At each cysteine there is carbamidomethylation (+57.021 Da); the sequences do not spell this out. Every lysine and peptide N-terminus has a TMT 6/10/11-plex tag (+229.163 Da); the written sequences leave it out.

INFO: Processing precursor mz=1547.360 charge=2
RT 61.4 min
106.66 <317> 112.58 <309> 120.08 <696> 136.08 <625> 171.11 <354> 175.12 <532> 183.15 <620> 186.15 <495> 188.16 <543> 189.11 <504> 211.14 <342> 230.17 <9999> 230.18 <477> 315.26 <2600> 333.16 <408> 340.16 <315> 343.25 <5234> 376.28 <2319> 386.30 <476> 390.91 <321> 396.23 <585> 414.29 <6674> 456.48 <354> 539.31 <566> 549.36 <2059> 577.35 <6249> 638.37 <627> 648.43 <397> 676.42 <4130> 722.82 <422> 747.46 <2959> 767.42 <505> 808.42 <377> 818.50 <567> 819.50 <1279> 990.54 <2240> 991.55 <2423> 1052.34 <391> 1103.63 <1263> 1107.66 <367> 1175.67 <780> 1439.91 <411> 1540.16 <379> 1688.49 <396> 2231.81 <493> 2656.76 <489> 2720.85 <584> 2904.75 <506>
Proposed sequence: LAYVAAGDLAPINAFIGGLAAQEVM[+31.9898]K - 0.40 / other - 0.60
Peak assignments: 120.08 is F immonium, 136.08 is Y immonium, 171.11 is int VA, 183.15 is int PI-28, 211.14 is int PI, 230.17 is tag ion, 315.26 is a1, 333.16 is int NAF, 343.25 is b1, 376.28 is y1, 386.30 is a2, 396.23 is int APIN, 414.29 is b2, 539.31 is y2, 549.36 is a3, 577.35 is b3, 638.37 is y3, 648.43 is a4, 676.42 is b4, 747.46 is b5, 767.42 is y4, 818.50 is b6, 990.54 is b8, 1103.63 is b9

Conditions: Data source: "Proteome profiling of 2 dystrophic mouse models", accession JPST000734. The sample was sourced from Mus musculus. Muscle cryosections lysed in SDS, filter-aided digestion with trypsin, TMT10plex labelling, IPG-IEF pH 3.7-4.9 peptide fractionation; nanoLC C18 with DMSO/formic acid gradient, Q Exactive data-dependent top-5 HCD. Proteolysis: trypsin. Fragmentation by HCD; spectra measured on Q Exactive.